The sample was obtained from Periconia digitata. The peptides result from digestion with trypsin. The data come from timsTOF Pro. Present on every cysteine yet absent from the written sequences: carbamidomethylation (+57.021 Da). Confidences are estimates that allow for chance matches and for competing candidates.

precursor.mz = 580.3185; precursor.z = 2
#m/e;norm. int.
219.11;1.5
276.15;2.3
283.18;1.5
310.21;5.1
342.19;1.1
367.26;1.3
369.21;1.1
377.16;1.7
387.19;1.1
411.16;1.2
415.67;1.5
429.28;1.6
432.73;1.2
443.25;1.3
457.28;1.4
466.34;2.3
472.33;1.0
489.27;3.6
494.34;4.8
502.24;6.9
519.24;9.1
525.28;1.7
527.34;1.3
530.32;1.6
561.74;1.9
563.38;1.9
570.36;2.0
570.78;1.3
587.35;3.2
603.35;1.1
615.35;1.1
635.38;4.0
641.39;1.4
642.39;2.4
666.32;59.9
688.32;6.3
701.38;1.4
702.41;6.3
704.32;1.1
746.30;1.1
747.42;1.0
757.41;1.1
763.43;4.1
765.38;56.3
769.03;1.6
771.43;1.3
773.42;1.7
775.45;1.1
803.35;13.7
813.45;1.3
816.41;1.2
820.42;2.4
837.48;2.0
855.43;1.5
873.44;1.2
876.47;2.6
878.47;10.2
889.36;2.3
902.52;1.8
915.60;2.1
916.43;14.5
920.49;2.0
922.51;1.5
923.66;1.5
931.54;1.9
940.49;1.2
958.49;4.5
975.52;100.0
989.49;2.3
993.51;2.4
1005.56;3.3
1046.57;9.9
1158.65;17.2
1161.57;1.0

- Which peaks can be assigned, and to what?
  y5 519.24 | y6 +F 666.32 | y7 +V 765.38 | y8 +L 878.47 | y9 +P 975.52 | y10 +A 1046.57 | b5 494.34 | b6 +F 641.39 | y9-NH3 958.49 | a5 466.34 | internal PLVF 457.28

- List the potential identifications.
  IAPLVFGTADR
ID confidence: near certain
Next best: none close